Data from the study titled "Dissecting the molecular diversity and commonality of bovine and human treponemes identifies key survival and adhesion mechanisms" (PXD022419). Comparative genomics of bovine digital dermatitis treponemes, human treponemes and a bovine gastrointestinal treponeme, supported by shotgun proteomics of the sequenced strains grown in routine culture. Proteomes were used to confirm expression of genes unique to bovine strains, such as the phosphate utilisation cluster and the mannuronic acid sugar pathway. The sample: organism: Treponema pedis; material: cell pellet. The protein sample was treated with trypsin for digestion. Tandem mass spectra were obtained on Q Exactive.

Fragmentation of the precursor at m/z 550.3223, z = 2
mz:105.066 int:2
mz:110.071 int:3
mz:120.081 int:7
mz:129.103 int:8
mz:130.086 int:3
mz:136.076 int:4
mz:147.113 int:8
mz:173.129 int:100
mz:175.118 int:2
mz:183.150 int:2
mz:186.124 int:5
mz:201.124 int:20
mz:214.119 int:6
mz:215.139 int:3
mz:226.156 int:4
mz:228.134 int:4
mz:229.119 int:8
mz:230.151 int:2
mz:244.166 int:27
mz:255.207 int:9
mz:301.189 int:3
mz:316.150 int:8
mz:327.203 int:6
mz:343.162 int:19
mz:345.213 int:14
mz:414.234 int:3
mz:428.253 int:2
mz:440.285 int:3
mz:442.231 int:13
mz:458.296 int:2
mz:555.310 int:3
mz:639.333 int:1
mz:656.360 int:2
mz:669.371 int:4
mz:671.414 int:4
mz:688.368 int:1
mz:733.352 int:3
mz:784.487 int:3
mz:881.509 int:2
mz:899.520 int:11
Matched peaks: 147.113 [y1 +K]; 244.166 [y2 +P]; 345.213 [y3 +T]; 458.296 [y4 +L]; 671.414 [y6 +NV]; 784.487 [y7 +L]; 899.520 [y8 +D]; 201.124 [b2 +SI]; 316.150 [b3 +D]; 129.103 [y1-H2O]; 130.086 [y1-NH3]; 226.156 [y2-H2O]; 327.203 [y3-H2O]; 440.285 [y4-H2O]; 881.509 [y8-H2O]; 173.129 [a2]; 186.124 [internal-NV-CO]; 214.119 [internal-NV]; 215.139 [internal-LT]; 228.134 [internal-LN]; 229.119 [internal-ID]; 343.162 [internal-DLN]; 428.253 [internal-NVLT]; 442.231 [internal-DLNV]
Putative IDs: {"SIDLNVLTPK": "99%"}
Mods: none; Monoisotopic mass: 1098.6285 Da; Precursor mass error: +1.4 ppm; Intensity explained: 85%; Bond coverage: 7 of 9; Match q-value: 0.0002; Precursor neutral mass: 1098.630 Da